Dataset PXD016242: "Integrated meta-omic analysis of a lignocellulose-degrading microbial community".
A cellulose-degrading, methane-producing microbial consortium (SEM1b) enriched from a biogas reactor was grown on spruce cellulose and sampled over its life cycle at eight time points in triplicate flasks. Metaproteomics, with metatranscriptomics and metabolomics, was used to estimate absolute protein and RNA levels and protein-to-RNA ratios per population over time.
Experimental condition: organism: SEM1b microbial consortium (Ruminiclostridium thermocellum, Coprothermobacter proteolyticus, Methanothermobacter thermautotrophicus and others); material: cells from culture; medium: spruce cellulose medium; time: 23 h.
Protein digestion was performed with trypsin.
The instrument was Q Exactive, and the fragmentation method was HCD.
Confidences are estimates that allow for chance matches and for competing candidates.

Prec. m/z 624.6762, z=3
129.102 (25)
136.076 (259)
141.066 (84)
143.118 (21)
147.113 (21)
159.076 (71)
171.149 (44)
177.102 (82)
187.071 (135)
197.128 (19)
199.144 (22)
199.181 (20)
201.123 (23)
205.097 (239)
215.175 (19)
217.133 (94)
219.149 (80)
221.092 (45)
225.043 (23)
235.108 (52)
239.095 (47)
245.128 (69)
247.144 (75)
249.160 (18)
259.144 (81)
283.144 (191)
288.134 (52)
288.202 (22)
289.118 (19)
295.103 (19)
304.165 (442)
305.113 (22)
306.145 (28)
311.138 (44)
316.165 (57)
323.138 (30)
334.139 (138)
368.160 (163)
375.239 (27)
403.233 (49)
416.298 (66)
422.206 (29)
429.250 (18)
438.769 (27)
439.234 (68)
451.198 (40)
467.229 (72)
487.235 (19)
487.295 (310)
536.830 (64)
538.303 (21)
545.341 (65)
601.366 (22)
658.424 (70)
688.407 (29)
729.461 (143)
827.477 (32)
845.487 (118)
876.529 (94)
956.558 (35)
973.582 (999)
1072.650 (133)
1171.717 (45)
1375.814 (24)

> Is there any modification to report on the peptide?
None.

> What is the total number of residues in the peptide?
16 residues in total.

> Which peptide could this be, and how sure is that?
ADFYGFVVPFAIELRK - firm

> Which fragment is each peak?
y1-H2O: 129.102
Y immonium: 136.076
y1: 147.113
a2: 159.076
internal VV-CO: 171.149
internal GF-CO: 177.102
b2: 187.071
internal VP: 197.128
internal VV: 199.144
internal GF: 205.097
internal PF-CO: 217.133
internal FV-CO: 219.149
internal YG: 221.092
internal PF: 245.128
internal FV: 247.144
internal FY-CO: 283.144
internal GFV: 304.165
a3: 306.145
internal FY: 311.138
internal PFA: 316.165
b3: 334.139
internal FYG: 368.160
internal GFVV: 403.233
y3: 416.298
internal PFAI: 429.250
y7²⁺: 438.769
internal YGFV: 467.229
y8²⁺: 487.295
y9²⁺: 536.830
y4: 545.341
y5: 658.424
y12²⁺: 688.407
y6: 729.461
y7: 876.529
y8-NH3: 956.558
y8: 973.582
y9: 1072.650
y10: 1171.717
y12: 1375.814

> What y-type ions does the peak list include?
y1, y3, y4, y5, y6, y7, y8, y9, y10 and y12.

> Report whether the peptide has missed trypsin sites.
1: after R15.

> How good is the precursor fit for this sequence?
+4.6 ppm, based on a calculated m/z of 624.6733.

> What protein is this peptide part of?
Pyruvate carboxyltransferase (Cthe_3157, A3DK73, Acetivibrio thermocellus), residues 196 to 211.